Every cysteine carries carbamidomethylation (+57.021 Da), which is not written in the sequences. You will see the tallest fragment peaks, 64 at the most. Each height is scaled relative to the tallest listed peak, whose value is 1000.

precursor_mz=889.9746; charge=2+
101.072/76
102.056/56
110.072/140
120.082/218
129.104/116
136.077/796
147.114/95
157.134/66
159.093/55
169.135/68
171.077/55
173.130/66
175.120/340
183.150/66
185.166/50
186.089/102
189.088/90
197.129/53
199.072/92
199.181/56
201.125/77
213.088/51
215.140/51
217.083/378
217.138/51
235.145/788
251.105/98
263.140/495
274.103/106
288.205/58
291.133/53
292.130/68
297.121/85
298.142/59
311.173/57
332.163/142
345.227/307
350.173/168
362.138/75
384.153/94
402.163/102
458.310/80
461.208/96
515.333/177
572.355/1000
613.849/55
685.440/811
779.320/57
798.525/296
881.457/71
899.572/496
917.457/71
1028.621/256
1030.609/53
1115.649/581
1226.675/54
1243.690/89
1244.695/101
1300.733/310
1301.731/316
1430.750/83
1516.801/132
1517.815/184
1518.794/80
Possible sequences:
- VYSEGQSETILGGLGLR (0.99)
PTMs: none
Chemical formula: C77H127N21O27
Calculated monoisotopic mass: 1777.9210 Da
Cleavages seen: 14 of 16
Protein match: Aldo-keto reductase family 7 member A3 (AKR7A3, O95154)
Location: 48-64
Protein's organism: Homo sapiens
Observed mass: 1777.935 Da
Stretches of unproven order: V1-Y2, G5-Q6
Fragment annotation:
  101.072 imm. Q
  102.056 imm. E
  136.077 imm. Y
  175.120 y(1)
  186.089 internal GQ
  189.088 internal SE-CO
  197.129 internal TI-H2O
  199.072 internal SE-H2O
  215.140 internal TI
  217.083 internal SE
  235.145 a(2)
  251.105 internal YS
  263.140 b(2)
  274.103 internal SEG
  288.205 y(2)
  332.163 b(3)-H2O
  345.227 y(3)
  350.173 b(3)
  402.163 internal SEGQ
  458.310 y(4)
  461.208 b(4)-H2O
  515.333 y(5)
  572.355 y(6)
  613.849 y(12)-NH3 2+
  685.440 y(7)
  798.525 y(8)
  881.457 prec-NH3 2+
  899.572 y(9)
  1028.621 y(10)
  1115.649 y(11)
  1226.675 y(12)-NH3
  1300.733 y(13)
  1301.731 y(13) isotope
  1516.801 y(15)
  1517.815 y(15) isotope

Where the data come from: The sample was sourced from Homo sapiens. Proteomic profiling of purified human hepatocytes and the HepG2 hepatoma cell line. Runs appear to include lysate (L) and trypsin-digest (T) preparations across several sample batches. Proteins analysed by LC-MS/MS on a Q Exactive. Sample details: method: Q Exactive, LC-MS/MS. Acquired with HCD fragmentation.